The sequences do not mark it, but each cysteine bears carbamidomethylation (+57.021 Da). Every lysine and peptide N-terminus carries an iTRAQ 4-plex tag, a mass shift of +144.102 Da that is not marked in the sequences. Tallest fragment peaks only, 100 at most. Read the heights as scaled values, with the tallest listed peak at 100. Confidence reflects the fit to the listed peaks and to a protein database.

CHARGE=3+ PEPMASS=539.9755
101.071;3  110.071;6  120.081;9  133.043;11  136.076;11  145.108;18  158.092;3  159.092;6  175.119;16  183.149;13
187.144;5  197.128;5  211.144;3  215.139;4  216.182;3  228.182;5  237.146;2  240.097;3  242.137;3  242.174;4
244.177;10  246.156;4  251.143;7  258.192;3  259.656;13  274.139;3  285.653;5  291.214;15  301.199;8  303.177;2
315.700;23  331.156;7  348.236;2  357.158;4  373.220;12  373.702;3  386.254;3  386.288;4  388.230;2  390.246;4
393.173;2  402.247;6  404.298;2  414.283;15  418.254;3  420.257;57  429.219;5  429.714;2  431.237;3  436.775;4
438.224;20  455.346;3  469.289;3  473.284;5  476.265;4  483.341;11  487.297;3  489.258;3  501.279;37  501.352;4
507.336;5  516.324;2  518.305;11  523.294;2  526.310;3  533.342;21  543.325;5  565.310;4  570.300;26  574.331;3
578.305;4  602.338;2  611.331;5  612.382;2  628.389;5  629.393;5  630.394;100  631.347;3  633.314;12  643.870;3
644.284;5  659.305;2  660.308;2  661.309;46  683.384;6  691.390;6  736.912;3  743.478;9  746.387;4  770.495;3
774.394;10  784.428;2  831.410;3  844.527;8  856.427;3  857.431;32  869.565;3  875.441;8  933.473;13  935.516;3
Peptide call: VEQCITLPIKE
Confidence: 0.99
Other contenders: n/a
Monoisotopic mass: 1616.9051 Da
Precursor mass error: -0.3 ppm
Explained intensity: 57%
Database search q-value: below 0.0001
From protein: IQ domain-containing protein F5 (Iqcf5, Q9DAL7)
Protein positions: 138-148
Organism: Mus musculus
Peak labels:
420.257 → y2
533.342 → y3
630.394 → y4
315.700 → y4^2+
743.478 → y5
844.527 → y6
244.177 → b1
373.220 → b2
501.279 → b3
661.309 → b4
774.394 → b5
875.441 → b6
402.247 → y2-H2O
612.382 → y4-H2O
644.284 → b4-NH3
857.431 → b6-H2O
216.182 → a1
473.284 → a3
633.314 → a4
183.149 → internal LP-CO
187.144 → internal IT-CO
197.128 → internal IT-H2O
211.144 → internal LP
215.139 → internal IT
386.288 → internal IK
483.341 → internal PIK
101.071 → Q immonium
133.043 → C(cam) immonium
145.108 → cleaved tag

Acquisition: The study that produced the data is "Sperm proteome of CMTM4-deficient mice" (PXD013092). Sample species: Mus musculus. The sample: material: sperm; itraq mix: Cmtm4 knockout and wild type. The digest was prepared with trypsin. MS/MS acquired on Q Exactive.